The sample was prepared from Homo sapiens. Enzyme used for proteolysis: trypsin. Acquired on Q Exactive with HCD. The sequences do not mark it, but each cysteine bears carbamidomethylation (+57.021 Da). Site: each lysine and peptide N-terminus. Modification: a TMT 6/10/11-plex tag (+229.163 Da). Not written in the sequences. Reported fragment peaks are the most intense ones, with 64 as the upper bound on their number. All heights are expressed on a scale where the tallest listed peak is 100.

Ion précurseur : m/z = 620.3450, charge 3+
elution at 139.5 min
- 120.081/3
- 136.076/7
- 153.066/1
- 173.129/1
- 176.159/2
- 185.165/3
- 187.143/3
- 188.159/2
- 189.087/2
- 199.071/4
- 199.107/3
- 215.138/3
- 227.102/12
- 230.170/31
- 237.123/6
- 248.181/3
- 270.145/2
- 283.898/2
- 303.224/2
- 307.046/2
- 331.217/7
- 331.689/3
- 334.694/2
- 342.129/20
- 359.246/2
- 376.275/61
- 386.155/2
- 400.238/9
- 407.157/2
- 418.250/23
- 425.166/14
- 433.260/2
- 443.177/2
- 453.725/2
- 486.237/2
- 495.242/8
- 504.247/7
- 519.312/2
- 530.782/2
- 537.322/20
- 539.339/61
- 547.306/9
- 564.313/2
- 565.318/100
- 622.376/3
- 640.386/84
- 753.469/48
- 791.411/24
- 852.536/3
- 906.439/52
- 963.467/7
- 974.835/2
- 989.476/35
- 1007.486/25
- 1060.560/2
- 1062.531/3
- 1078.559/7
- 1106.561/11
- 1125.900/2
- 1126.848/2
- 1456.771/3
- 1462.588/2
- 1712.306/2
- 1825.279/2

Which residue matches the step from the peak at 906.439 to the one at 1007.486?
The gap comes to 101.047. The residue that fits is threonine (T), residue mass 101.048.

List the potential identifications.
TSFPEDTVITYK [99%]

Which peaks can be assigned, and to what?
b3 (565.32), y3 (640.39), y1 (376.28), y2 (539.34), b6 (906.44), y4 (753.47), b7-H2O (989.48), whole tag (230.17), b7 (1007.49), b5 (791.41), b2 (418.25), int(PED) (342.13), a3 (537.32), int(PE) (227.10), b8 (1106.56), b2-H2O (400.24), b3-H2O (547.31), b1 (331.22), imm(Y) (136.08), a8 (1078.56), y5 (852.54), int(PE-CO) (199.11), int(IT-CO) (187.14), y3-H2O (622.38), imm(F) (120.08), int(IT) (215.14), a1 (303.22), int(PEDT) (443.18), y1-NH3 (359.25)

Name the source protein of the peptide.
Complement decay-accelerating factor (CD55, P08174), residues 53 to 64.

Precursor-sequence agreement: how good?
The error is +0.1 ppm, given a calculated m/z of 620.3449.

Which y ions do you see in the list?
y1, y2, y3, y4 and y5.

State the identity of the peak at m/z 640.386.
At m/z 640.386 the ion is y3, which denotes the last 3 residues (TYK), charge 1+.